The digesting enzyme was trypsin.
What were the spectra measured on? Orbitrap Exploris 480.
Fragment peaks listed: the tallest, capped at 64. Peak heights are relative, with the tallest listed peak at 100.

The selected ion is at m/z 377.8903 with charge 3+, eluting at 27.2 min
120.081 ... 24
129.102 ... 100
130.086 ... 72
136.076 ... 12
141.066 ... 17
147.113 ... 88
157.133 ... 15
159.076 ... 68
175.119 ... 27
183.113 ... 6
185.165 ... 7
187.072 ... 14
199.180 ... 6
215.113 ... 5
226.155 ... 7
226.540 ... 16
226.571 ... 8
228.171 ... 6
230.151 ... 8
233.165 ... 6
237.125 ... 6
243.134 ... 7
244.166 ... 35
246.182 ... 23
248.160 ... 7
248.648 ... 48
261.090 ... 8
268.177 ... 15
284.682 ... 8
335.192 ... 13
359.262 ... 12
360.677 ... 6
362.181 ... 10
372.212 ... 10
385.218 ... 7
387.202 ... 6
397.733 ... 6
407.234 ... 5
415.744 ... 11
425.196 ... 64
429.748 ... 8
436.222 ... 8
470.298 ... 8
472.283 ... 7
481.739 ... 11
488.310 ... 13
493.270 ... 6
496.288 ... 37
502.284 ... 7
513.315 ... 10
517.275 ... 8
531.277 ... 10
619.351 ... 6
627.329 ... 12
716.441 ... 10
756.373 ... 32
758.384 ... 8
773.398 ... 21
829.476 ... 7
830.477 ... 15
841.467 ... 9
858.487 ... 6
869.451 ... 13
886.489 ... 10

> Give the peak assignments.
y(1) +K 147.113
y(2) +V 246.182
y(3) +L 359.262
y(4) +E 488.310
y(5) +M 619.351
y(8)(2+) +RLD 502.284
y(8)(3+) 335.192
b(4) 513.315
b(6) +ME 773.398
b(6)(2+) 387.202
b(7) +L 886.489
y(1)-18 129.102
y(1)-17 130.086
y(2)-18 228.171
y(4)-18 470.298
b(2)-17 268.177
b(4)-17 496.288
b(4)-18(2+) 248.160
b(4)-17(2+) 248.648
b(5)-17 627.329
b(6)-17 756.373
b(7)-17 869.451
a(7) 858.487
precursor-17(3+) 372.212
internal EL 243.134
internal ME 261.090
internal RLD 385.218

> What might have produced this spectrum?
1) KRLDMELVK [0.99]